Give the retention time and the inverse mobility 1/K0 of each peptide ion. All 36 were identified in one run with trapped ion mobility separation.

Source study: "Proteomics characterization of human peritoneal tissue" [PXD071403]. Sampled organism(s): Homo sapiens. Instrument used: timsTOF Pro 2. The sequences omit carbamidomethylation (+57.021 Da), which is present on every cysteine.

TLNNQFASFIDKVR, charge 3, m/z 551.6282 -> 1/K0 0.833, RT 62.2 min
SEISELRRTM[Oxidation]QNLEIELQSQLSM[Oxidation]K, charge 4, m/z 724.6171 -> 1/K0 0.893, RT 70.2 min
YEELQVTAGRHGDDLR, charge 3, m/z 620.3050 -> 1/K0 0.850, RT 20.6 min
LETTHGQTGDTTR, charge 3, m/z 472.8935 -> 1/K0 0.769, RT 4.2 min
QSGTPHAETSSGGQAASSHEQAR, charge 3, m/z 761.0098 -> 1/K0 0.984, RT 4.7 min
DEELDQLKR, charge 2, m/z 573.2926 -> 1/K0 0.874, RT 15.1 min
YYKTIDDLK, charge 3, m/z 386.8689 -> 1/K0 0.748, RT 20.4 min
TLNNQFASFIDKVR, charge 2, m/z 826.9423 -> 1/K0 1.067, RT 62.2 min
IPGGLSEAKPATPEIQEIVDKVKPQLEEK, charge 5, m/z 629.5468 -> 1/K0 0.926, RT 62.0 min
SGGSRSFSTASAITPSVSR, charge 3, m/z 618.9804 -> 1/K0 0.836, RT 24.0 min
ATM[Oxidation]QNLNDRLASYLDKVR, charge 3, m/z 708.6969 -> 1/K0 0.910, RT 52.7 min
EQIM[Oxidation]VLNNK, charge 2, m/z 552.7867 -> 1/K0 0.870, RT 18.8 min
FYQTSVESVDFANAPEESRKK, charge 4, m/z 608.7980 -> 1/K0 0.841, RT 34.2 min
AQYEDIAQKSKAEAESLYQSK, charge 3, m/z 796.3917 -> 1/K0 1.016, RT 46.7 min
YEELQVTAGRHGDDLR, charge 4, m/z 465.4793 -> 1/K0 0.786, RT 20.7 min
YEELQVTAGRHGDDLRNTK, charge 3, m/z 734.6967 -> 1/K0 0.932, RT 16.4 min
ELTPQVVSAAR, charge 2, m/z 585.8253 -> 1/K0 0.874, RT 25.0 min
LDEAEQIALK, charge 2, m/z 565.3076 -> 1/K0 0.880, RT 31.1 min
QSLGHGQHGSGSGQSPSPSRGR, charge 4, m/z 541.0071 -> 1/K0 0.817, RT 3.9 min
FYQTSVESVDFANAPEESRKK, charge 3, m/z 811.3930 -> 1/K0 0.953, RT 34.2 min
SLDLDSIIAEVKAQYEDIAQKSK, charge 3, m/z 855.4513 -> 1/K0 1.085, RT 86.0 min
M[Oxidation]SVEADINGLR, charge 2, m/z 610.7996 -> 1/K0 0.885, RT 35.3 min
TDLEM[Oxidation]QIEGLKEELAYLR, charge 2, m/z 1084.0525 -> 1/K0 1.238, RT 81.7 min
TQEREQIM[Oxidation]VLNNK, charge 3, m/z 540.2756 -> 1/K0 0.784, RT 15.0 min
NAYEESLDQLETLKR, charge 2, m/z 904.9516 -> 1/K0 1.118, RT 52.0 min
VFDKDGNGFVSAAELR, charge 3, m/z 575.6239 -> 1/K0 0.834, RT 42.1 min
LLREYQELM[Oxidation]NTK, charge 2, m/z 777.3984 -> 1/K0 1.057, RT 25.8 min
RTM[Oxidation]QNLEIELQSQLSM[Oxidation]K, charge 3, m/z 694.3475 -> 1/K0 0.934, RT 48.0 min
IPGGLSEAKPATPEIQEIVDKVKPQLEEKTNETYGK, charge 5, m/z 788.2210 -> 1/K0 1.054, RT 61.5 min
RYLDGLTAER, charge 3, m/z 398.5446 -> 1/K0 0.737, RT 23.7 min
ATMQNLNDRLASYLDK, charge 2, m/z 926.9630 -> 1/K0 1.147, RT 54.8 min
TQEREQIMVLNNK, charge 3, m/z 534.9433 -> 1/K0 0.795, RT 21.0 min
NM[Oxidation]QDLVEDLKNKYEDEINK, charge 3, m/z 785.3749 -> 1/K0 0.935, RT 57.5 min
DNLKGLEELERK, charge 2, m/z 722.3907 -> 1/K0 1.011, RT 30.6 min
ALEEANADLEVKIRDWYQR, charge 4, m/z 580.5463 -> 1/K0 0.882, RT 58.5 min
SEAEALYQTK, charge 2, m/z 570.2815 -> 1/K0 0.883, RT 14.4 min